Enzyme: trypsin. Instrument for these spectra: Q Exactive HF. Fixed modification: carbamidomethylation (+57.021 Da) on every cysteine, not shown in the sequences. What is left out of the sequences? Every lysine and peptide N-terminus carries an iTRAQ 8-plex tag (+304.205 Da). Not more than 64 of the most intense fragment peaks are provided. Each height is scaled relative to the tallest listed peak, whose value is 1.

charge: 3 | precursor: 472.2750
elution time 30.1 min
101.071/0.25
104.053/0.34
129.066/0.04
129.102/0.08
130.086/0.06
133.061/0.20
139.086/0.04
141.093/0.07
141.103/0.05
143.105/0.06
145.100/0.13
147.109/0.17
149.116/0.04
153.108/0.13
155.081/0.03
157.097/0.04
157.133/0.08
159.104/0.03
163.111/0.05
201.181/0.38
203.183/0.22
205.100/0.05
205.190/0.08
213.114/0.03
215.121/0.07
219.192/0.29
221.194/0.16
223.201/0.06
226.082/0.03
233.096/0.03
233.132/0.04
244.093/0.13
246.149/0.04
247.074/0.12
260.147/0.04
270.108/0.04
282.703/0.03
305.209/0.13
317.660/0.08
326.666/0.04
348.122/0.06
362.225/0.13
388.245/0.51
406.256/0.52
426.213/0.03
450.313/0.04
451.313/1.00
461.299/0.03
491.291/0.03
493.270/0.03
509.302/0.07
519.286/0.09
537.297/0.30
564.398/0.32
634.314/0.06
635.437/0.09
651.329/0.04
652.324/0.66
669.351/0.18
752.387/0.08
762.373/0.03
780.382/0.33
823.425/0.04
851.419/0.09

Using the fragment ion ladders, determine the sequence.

Precursor (3+) at m/z 472.2750: neutral mass 1413.803 Da.

y series | from C-terminus | start H2O + H+ (19.018):
y1 451.313: +432.295 = K(+304.21)
y2 564.398: +113.085 = L/I
y3 635.437: +71.039 = A
From the last y ion to the intact peptide (MH+): 779.37 = residues left unassigned

b series (read from the N-terminus; start 1.007, a proton):
b1 406.256: +405.249 = T with the terminal +304.21
b2 537.297: +131.041 = M
b3 652.324: +115.027 = D
b4 780.382: +128.058 = Q
b5 851.419: +71.037 = A
Last b ion to MH+ minus water: 545.38 = a mass that would fit K(+304.21) + L/I

Match: TMDQALK, calculated mass 1413.811 Da. These steps cannot tell L from I.

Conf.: 99%
Labelled peaks: 101.071 = imm Q; 104.053 = imm M; 244.093 = internal-DQ; 247.074 = internal-MD; 282.703 = y2^2+; 305.209 = intact tag; 406.256 = b1; 451.313 = y1; 509.302 = a2; 519.286 = b2-18; 537.297 = b2; 564.398 = y2; 634.314 = b3-18; 635.437 = y3; 652.324 = b3; 752.387 = a4; 762.373 = b4-18; 780.382 = b4; 823.425 = a5; 851.419 = b5